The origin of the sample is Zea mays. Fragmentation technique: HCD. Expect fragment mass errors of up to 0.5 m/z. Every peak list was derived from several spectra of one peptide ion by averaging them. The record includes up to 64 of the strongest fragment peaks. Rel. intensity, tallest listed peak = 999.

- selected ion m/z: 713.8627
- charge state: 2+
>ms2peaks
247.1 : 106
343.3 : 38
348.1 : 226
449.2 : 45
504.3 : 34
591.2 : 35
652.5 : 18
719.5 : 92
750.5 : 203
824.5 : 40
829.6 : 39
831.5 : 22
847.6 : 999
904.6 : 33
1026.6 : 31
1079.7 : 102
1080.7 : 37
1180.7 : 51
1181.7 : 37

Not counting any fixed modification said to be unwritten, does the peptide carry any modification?
The answer is no.

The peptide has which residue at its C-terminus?
Lysine (K).

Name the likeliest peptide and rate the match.
  DMTMTPPGPRPVK, 0.99

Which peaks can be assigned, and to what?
{"y3": 343.3, "y7": 750.5, "y8": 847.6, "y10": 1079.7, "y11": 1180.7, "b2": 247.1, "b3": 348.1, "b8": 831.5, "y8-H2O": 829.6, "y10 isotope": 1080.7}

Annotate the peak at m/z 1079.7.
m/z 1079.7 is y10: the last 10 residues (MTPPGPRPVK), charge 1+.

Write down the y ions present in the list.
y3, y7, y8, y10 and y11.